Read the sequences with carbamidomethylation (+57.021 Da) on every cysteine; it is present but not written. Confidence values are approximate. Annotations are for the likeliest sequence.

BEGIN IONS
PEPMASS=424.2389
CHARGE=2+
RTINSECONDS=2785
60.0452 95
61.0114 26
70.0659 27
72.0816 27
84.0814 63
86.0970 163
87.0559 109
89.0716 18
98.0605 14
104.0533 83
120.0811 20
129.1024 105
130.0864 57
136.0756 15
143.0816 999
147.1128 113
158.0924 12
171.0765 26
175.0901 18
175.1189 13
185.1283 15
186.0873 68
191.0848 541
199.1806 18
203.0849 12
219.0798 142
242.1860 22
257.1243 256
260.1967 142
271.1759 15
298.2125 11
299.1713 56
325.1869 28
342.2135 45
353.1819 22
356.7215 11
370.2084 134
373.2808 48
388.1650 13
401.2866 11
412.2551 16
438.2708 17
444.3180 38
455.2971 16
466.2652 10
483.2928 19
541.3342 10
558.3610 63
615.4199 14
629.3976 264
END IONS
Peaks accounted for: 147.11 y1 +K, 260.20 y2 +L, 373.28 y3 +L, 444.32 y4 +A, 558.36 y5 +N, 629.40 y6 +A, 219.08 b2 +SM, 129.10 y1-H2O, 130.09 y1-NH3, 242.19 y2-H2O, 541.33 y5-NH3, 60.05 a1, 191.08 a2, 158.09 int. AN-CO, 175.09 int. MA-CO, 185.13 int. AL, 186.09 int. AN, 203.08 int. MA, 257.12 int. ANA, 298.21 int. ALL, 299.17 int. NAL, 370.21 int. ANAL, 388.17 int. MANA, 412.26 int. NALL, 84.08 immonium K-NH3, 86.10 immonium L/I, 87.06 immonium N, 104.05 immonium M
Hits: {"SMANALLK": "firm, 99%"}
Chemical formula: C36H66N10O11S | Mass error: -0.1 ppm | Share of listed intensity explained: 65% | Backbone bonds with an ion: 6 of 7 | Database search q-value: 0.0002 | Taxon: Dicentrarchus labrax | Measured neutral mass: 846.463 Da | Order not shown by the fragments: S1-M2

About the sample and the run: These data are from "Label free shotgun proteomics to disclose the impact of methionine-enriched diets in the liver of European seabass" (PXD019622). The sample was taken from Dicentrarchus labrax. The sample: material: liver; time: 85 days of feeding. Enzyme used for proteolysis: trypsin. Source instrument: Q Exactive.